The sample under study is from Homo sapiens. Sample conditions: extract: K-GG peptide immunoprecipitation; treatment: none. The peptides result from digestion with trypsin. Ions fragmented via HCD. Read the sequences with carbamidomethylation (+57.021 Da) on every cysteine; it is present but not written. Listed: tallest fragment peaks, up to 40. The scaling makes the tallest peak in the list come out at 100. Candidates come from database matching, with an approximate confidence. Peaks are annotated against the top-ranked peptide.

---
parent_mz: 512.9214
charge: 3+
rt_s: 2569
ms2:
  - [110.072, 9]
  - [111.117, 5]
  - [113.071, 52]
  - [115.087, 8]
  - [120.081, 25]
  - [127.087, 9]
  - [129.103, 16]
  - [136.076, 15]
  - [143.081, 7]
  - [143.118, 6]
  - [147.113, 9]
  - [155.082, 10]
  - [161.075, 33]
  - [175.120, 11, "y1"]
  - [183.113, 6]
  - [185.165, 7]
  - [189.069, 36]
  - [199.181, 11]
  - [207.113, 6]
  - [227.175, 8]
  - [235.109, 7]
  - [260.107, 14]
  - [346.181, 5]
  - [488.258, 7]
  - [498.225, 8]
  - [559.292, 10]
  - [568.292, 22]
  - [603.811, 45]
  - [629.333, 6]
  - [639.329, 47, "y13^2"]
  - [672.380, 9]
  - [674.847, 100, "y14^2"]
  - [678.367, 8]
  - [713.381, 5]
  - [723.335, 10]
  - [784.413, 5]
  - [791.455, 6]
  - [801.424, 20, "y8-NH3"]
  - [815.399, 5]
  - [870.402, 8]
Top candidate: STAADMAASTAAGKQR
Est. probability: 60%
Neutral mass: 1535.742 Da